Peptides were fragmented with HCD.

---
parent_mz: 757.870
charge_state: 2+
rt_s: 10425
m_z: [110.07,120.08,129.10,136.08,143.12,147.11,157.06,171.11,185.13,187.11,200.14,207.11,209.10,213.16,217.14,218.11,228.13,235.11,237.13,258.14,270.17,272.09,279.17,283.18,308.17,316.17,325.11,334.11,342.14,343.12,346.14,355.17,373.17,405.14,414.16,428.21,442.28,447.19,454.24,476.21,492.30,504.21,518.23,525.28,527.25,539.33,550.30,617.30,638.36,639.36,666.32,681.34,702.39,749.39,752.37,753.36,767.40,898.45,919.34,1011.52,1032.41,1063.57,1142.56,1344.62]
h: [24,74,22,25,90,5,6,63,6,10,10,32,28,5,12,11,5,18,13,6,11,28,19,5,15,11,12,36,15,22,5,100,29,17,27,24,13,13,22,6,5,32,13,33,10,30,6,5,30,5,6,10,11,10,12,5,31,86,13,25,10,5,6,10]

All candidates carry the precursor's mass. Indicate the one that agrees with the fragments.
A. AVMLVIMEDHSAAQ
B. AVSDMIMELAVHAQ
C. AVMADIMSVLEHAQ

Option: B; peptide: AVSDMIMELAVHAQ.

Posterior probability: 99%
Explained peaks: {"110.07": "Imm-H", "143.12": "a2", "171.11": "b2", "185.13": "internal-LA", "187.11": "internal-VS", "209.10": "internal-HA", "218.11": "y2", "237.13": "internal-VH", "258.14": "b3", "308.17": "internal-AVH", "334.11": "internal-SDM", "355.17": "y3", "373.17": "b4", "447.19": "internal-SDMI", "454.24": "y4", "476.21": "a5", "504.21": "b5", "525.28": "y5", "617.30": "b6", "638.36": "y6", "749.39": "y7-H2O", "767.40": "y7", "898.45": "y8", "1011.52": "y9", "1142.56": "y10", "1344.62": "y12"}